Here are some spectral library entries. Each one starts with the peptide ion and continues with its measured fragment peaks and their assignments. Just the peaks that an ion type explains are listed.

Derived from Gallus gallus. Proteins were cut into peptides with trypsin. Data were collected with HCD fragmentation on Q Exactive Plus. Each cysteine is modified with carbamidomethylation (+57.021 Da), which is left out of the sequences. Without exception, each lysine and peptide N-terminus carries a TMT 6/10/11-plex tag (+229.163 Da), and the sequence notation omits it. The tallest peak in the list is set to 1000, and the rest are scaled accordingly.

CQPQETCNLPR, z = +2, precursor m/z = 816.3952
(175.118 143) [y1]
(230.169 506) [whole tag]
(255.144 413) [y2-NH3]
(272.171 327) [y2]
(362.205 308) [a1]
(385.256 85) [y3]
(390.199 638) [b1]
(490.262 336) [a2]
(518.257 825) [b2]
(659.326 71) [y5]
(743.366 195) [b4]
(760.372 242) [y6]
(807.385 95) [precursor-H2O²⁺]
(807.878 342) [precursor-NH3²⁺]
(872.409 261) [b5]
(889.417 91) [y7]
(973.455 137) [b6]
(1097.492 69) [y9-NH3]
(1114.527 1000) [y9]
(1133.477 81) [b7]
(1225.561 136) [y10-NH3]
(1242.585 164) [y10]
(1247.534 303) [b8]
(1360.621 129) [b9]
Confidence: 0.99